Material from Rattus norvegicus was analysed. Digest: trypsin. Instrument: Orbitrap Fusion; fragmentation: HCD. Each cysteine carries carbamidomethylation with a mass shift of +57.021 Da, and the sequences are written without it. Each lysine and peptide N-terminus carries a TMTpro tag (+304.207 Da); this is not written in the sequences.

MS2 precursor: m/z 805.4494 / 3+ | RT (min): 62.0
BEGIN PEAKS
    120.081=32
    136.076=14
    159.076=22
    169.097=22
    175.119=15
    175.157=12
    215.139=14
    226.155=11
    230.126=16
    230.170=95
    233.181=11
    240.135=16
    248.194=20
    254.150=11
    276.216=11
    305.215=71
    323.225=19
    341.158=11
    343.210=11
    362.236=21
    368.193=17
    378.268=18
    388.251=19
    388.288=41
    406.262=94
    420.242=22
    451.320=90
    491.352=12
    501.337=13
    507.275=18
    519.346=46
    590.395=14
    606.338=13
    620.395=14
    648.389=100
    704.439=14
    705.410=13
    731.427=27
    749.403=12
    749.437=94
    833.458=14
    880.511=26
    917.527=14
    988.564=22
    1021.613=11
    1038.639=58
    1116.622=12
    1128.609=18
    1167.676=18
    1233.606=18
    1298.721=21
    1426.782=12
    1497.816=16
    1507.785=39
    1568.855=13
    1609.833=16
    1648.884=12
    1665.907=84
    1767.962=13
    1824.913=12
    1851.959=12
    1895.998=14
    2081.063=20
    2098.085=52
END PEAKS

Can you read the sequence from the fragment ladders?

Since the precursor at m/z 805.4494 has charge 3+, its neutral mass is 2413.326 Da.

In the y series, reading runs from the C-terminus and begins at water plus a proton (19.018):
y1 451.320: +432.302 = K(+304.21)
y ion 1038.639: +587.319 = a gap, left open
y ion 1167.676: +129.037 = E
y ion 1298.721: +131.045 = M
y ion 1426.782: +128.061 = Q
y ion 1497.816: +71.034 = A
y ion 1568.855: +71.039 = A
y ion 1665.907: +97.052 = P
y ion 1895.998: +230.091 = a gap that fits E + T, or M + V (order open)
Final y -> MH+: 518.34 = a gap that fits L/I + T, after taking off the terminal +304.21 (order open)

b ions, from the N-terminus, starting at a proton (1.007):
b1 406.262: +405.255 = T with the terminal +304.21
b2 519.346: +113.084 = L/I
b3 648.389: +129.043 = E
b4 749.437: +101.048 = T
b6 917.527: +168.090 = a gap that fits A + P (order open)
b7 988.564: +71.037 = A
b8 1116.622: +128.058 = Q

Putting the steps together: TLETPAAQME(587.319 Da)K. This is not a full sequence. Leu and Ile weigh the same, so both are written L.

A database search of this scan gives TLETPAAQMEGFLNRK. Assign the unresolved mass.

587.319 Da is GFLNR, whose residues add up to 587.318.
The whole peptide comes to 2413.328 Da, against 2413.326 measured.

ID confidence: 99%
Labelled peaks:
- 451.320: y1+
- 1038.639: y6+
- 1167.676: y7+
- 1298.721: y8+
- 1426.782: y9+
- 1497.816: y10+
- 1568.855: y11+
- 1665.907: y12+
- 833.458: y12++
- 1895.998: y14+
- 406.262: b1+
- 519.346: b2+
- 648.389: b3+
- 749.437: b4+
- 917.527: b6+
- 988.564: b7+
- 1116.622: b8+
- 590.395: y2-NH3+
- 704.439: y3-NH3+
- 1021.613: y6-NH3+
- 1648.884: y12-NH3+
- 501.337: b2-H2O+
- 731.427: b4-H2O+
- 378.268: a1+
- 491.352: a2+
- 620.395: a3+
- 169.097: int(PA)
- 240.135: int(PAA)
- 368.193: int(PAAQ)
- 120.081: immonium F
- 305.215: intact tag